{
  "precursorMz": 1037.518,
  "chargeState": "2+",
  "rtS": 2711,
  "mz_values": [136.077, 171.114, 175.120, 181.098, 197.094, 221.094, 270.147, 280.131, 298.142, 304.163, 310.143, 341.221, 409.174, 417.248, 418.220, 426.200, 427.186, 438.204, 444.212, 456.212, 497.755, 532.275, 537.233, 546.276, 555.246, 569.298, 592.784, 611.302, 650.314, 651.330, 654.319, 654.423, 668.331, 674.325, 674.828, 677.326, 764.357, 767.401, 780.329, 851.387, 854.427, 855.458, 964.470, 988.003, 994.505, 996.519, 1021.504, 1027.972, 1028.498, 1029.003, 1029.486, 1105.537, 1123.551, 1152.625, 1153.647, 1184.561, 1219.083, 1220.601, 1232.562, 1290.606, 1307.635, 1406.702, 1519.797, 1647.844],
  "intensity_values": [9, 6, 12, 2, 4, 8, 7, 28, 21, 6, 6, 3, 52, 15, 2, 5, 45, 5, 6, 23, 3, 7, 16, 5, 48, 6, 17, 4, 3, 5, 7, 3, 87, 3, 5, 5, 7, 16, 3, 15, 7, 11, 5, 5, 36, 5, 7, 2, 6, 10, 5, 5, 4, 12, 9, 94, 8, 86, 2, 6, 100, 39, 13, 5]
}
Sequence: [+42.0106]-GPTEQLVSPEPEVHDIER 99%
Mods: acetylation on the N-terminus | Molecular formula: C89H140N24O33 | Theoretical neutral mass: 2073.0015 Da | Cleavages seen: 14 of 17 | Order not shown by the fragments: P11-H14
Assignments:
1307.635,y11
668.331,b6
1220.601,y10
409.174,b4-H2O
555.246,b5
427.186,b4
1406.702,y12
994.505,y8
280.131,b3-H2O
456.212,int(PTEQ)
298.142,b3
537.233,b5-H2O
767.401,b7
417.248,y3
1519.797,y13
175.120,y1
1029.003,precursor-NH3++
532.275,y4
654.319,y11++
270.147,a3
854.427,b8
1290.606,y11-NH3
569.298,int(PTEQL)
304.163,y2
988.003,y17++
651.330,y5-H2O
1647.844,y14
1105.537,y9-H2O
197.094,b2
1123.551,y9
341.221,int(QLV)
650.314,b6-H2O

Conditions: Taxonomy: Homo sapiens. Digestion was done with trypsin. For these spectra the fragmentation method was HCD.